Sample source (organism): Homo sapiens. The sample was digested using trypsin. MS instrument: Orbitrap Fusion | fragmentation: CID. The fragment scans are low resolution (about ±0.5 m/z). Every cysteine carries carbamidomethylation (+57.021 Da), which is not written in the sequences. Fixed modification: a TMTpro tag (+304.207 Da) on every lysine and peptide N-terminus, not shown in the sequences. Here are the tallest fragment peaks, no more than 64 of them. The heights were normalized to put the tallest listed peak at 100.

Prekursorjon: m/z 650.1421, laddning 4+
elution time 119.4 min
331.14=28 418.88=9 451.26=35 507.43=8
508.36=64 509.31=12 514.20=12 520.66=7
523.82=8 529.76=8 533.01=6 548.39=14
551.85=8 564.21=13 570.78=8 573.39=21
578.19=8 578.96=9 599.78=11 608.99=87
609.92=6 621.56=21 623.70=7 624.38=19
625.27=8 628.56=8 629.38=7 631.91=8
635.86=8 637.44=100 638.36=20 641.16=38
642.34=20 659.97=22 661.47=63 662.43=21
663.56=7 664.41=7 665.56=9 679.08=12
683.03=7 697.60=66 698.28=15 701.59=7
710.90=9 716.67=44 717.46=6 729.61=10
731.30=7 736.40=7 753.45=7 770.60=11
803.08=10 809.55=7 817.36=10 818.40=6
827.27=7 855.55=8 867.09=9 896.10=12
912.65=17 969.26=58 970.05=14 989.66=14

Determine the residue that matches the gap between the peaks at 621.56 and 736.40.
A gap of 114.84 fits aspartate (D), residue mass 115.03.

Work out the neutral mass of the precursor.
Taking the proton mass 1.00728 off the m/z and then multiplying by 4 gives 2596.539 Da.

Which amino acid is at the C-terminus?
Lysine, written K.

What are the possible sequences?
KVPIVQPSFGAEDLGK
Chance of being right: 99%

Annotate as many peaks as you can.
- 418.88: b_2^2
- 451.26: y_1
- 508.36: y_2
- 509.31: y_2+i
- 570.78: y_8^2
- 573.39: b_5^2
- 621.56: y_3
- 637.44: b_6^2
- 729.61: b_8^2
- 736.40: y_4
- 803.08: b_9^2
- 867.09: b_11^2

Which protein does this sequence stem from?
Dystonin (DST, Q03001), residues 4394 to 4409.